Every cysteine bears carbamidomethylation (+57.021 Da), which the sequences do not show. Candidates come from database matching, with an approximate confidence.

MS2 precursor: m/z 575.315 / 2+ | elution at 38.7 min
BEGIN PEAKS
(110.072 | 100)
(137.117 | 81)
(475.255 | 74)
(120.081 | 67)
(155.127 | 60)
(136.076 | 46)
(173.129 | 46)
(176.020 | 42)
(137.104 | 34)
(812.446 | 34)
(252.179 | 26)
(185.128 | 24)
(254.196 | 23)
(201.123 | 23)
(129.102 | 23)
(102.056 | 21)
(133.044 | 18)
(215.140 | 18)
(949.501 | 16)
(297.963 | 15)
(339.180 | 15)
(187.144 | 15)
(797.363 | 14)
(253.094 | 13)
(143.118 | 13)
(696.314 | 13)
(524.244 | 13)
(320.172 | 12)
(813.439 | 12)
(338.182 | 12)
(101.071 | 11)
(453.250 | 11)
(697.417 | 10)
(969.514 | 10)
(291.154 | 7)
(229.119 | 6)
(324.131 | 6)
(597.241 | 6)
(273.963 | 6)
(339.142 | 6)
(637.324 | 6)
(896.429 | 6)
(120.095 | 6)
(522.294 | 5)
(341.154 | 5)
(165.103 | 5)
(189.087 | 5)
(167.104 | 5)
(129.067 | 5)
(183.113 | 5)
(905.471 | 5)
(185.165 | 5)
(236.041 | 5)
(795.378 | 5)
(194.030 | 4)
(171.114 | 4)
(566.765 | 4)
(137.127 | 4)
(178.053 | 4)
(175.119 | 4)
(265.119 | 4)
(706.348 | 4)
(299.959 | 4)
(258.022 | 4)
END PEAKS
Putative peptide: SLHDALCVVK[+8.0142], 99%
Modifications: a heavy SILAC label on K10
Chemical formula: C43[13C]6H84N12[15N]2O15S
Theoretical neutral mass: 1148.6103 Da
Share of listed intensity explained: 53%
Cleavages seen: 8 of 9
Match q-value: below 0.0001
Source protein: T-complex protein 1 subunit alpha (TCP1, P17987)
Residues: 391-400
Residues the ladder does not order: S1-L2
Identified fragments: 110.07 Imm-H | 133.04 Imm-C(cam) | 137.12 y1-H2O | 155.13 y1 | 173.13 a2 | 183.11 b2-H2O | 185.13 int(AL) | 201.12 b2 | 253.09 int(HD) | 254.20 y2 | 320.17 b3-H2O | 324.13 int(HDA) | 338.18 b3 | 475.26 y8(2+) | 524.24 b5 | 637.32 b6 | 697.42 y6 | 797.36 b7 | 812.45 y7 | 896.43 b8 | 949.50 y8

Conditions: Experimental condition: organism: Homo sapiens; hepatitis C virus; strain: Huh7.5; material: cell lysate streptavidin pull-down; extract: biotinylated proteins, streptavidin enrichment, in-gel trypsin digest. The protein sample was treated with trypsin for digestion. Acquisition details: instrument Q Exactive, fragmentation HCD.